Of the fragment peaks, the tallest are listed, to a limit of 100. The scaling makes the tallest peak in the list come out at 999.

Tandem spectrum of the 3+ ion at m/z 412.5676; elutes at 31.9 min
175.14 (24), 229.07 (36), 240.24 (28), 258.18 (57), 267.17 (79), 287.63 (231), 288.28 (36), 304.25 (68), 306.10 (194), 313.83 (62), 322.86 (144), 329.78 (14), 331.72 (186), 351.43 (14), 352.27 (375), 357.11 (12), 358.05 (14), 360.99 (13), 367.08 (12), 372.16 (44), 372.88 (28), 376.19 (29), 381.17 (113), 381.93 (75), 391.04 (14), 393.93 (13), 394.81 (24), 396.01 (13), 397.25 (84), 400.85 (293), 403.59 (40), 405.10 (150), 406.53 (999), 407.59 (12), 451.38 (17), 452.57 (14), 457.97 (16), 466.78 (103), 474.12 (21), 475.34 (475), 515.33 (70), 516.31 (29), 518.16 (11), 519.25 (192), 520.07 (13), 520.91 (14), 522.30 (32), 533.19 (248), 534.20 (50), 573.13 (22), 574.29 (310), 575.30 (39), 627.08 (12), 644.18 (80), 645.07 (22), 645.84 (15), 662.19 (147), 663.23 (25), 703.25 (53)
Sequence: (tmtpro)-AVVEQTER, probability 99%
Chemical formula: C46[13C]7H91N13[15N]2O18 | Theoretical neutral mass: 1234.6842 Da | Error: -2.6 ppm | Matched intensity: 67% | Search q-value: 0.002 | Precursor neutral mass: 1234.681 Da
Identified fragments: 175.14: y1 | 405.10: y3 | 533.19: y4 | 267.17: y4 2+ | 662.19: y5 | 331.72: y5 2+ | 381.17: y6 2+ | 376.19: b1 | 475.34: b2 | 574.29: b3 | 287.63: b3 2+ | 703.25: b4 | 352.27: b4 2+ | 466.78: b6 2+ | 644.18: y5-H2O | 406.53: prec-H2O 3+ | 534.20: y4 13C | 575.30: b3 13C | 645.07: y5-H2O 13C | 663.23: y5 13C

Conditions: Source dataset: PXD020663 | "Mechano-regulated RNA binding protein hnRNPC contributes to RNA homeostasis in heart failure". Sampled organism(s): Homo sapiens. Proteolysis: trypsin. Precursors were fragmented using CID; instrument: Orbitrap Fusion Lumos. Expect fragment mass errors of up to 0.5 m/z.